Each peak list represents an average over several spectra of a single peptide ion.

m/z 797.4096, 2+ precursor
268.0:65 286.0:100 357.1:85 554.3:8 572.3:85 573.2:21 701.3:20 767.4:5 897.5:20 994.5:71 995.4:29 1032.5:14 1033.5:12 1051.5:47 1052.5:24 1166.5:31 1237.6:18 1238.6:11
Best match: (+42.01)-ATAAADGPPVEPQSLK
ID confidence: 0.99
Runners-up: none close
Mods: acetylation on the N-terminus
Matched intensity: 95%
Cleavages seen: 8 of 15
Order not fixed by the main ion series: A1-A3, P9-V10, P12-K16
Fragment matches: b3-H2O 268.0 | b3 286.0 | b4 357.1 | y5-H2O 554.3 | y5 572.3 | y5 M+1 573.2 | y6 701.3 | y8 897.5 | y9 994.5 | y9 M+1 995.4 | y10 1051.5 | y10 M+1 1052.5 | y11 1166.5 | y12 1237.6 | y12 M+1 1238.6

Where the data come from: The sample was prepared from Zea mays. MS2 fragmentation method: HCD. Expect fragment mass errors of up to 0.5 m/z.